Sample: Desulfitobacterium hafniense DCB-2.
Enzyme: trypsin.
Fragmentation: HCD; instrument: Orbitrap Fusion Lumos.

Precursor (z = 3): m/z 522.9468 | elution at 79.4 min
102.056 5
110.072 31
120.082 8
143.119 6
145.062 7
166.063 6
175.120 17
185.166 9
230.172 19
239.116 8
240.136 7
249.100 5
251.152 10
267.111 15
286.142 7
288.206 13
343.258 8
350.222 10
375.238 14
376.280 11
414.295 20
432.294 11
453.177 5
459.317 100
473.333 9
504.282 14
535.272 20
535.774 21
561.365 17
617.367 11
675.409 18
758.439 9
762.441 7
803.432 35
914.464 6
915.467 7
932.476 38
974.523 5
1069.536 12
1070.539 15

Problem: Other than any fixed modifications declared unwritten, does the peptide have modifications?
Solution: No, none.

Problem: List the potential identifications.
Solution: DGIVIHEGELESLR
Probability correct: 0.99
Not ruled out: none

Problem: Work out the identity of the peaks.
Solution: 175.120: y1, 288.206: y2, 375.238: y3, 504.282: y4, 617.367: y5, 803.432: y7, 932.476: y8, 1069.536: y9, 535.272: y9 2+, 286.142: b3, 914.464: y8-H2O, 145.062: a2, 350.222: VIH internal, 453.177: HEGE internal, 102.056: immonium E, 110.072: immonium H, 535.774: y9 2+ isotope, 1070.539: y9 isotope

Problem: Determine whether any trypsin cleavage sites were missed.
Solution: Zero missed sites.

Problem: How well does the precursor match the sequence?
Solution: Taking 522.9423 as the calculated m/z, the error equals +8.7 ppm.

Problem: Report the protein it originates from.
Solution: Translation initiation factor IF-2 (infB, Q24UI6), residues 915 to 928.

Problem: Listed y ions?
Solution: y1, y2, y3, y4, y5, y7, y8 and y9.